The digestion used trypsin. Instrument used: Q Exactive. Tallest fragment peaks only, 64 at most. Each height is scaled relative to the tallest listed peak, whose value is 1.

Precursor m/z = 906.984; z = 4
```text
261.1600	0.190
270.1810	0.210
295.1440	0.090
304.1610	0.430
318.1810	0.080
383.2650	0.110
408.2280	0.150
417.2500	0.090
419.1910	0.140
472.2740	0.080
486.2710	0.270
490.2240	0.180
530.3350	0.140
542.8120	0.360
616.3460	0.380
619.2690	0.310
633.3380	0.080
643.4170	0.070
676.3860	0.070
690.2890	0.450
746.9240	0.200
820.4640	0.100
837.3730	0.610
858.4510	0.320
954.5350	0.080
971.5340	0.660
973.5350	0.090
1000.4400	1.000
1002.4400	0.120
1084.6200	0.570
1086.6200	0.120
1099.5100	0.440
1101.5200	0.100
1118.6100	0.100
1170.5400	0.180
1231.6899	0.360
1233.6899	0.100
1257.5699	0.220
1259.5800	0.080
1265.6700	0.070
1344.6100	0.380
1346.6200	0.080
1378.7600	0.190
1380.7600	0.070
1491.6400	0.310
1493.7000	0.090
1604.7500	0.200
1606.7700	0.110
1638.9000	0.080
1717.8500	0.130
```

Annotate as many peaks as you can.
y2 at 304.1610, y3 at 419.1910, y4 at 490.2240, y5 at 619.2690, y7 at 837.3730, y8 at 1000.4400, y9 at 1099.5100, y10 at 1170.5400, y11 at 1257.5699, y12 at 1344.6100, y14 at 1604.7500, y15 at 1717.8500, b8 at 858.4510, b9 at 971.5340, b9 2+ at 486.2710, b10 at 1084.6200, b10 2+ at 542.8120, b11 at 1231.6899, b11 2+ at 616.3460, b12 at 1378.7600, b14 at 1638.9000, b17 2+ at 954.5350, internal IF at 261.1600, internal IGV at 270.1810, internal FF at 295.1440, internal FIG at 318.1810, internal IGVI at 383.2650, internal IFF at 408.2280, internal FIGV at 417.2500

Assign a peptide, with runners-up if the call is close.
ASMRELGLLIFFLFIGVILFSSAVYFAEADER
Confidence: confident

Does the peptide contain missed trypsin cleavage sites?
The chain stayed uncut after R4, which makes 1.

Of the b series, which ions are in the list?
b8, b9, b10, b11, b12, b14 and b17.

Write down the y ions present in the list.
y2, y3, y4, y5, y7, y8, y9, y10, y11, y12, y14 and y15.